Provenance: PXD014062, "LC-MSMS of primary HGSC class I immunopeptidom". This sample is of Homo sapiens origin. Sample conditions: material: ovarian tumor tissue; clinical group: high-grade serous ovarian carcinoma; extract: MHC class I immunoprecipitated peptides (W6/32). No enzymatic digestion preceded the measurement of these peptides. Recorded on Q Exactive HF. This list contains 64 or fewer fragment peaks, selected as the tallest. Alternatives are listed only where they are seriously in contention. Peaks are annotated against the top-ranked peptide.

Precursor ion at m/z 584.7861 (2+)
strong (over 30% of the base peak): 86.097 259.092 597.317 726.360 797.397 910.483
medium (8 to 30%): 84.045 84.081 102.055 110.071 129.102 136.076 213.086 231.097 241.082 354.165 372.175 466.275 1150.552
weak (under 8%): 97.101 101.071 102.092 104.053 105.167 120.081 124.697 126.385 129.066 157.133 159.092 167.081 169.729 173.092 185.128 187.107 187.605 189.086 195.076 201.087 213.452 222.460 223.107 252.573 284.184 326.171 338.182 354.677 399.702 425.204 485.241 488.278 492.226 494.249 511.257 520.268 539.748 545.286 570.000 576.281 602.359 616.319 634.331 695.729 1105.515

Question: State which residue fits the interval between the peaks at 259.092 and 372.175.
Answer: A gap of 113.083 fits leucine or isoleucine (L/I), residue mass 113.084.

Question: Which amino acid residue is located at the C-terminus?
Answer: Tyrosine (Y)

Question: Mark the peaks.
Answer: immonium E-18 (84.045), immonium K-17 (84.081), immonium L/I (86.097), a1 (102.055), immonium M (104.053), immonium Y (136.076), internal-LA-28 (157.133), internal-AE-28 (173.092), internal-LA (185.128), internal-AE (201.087), a2 (231.097), b2-18 (241.082), b2 (259.092), y2 (338.182), b3-18 (354.165), y5-18(2+) (354.677), b3 (372.175), b4-18 (425.204), y3 (466.275), b8-18(2+) (485.241), b8(2+) (494.249), y8-18(2+) (511.257), y8(2+) (520.268), internal-EMKR (545.286), y4 (597.317), y5 (726.360), y6 (797.397), y7 (910.483)

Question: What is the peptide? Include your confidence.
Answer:
1) EELAEMKRY	confident, 99%

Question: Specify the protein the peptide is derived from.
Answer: Ankycorbin (RAI14, Q9P0K7), residues 861 to 869.

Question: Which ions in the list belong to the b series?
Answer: b2, b3 and b8.

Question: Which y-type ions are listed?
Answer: y2, y3, y4, y5, y6, y7 and y8.

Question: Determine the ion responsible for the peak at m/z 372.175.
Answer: m/z 372.175 is b3: the first 3 residues (EEL), charge 1+.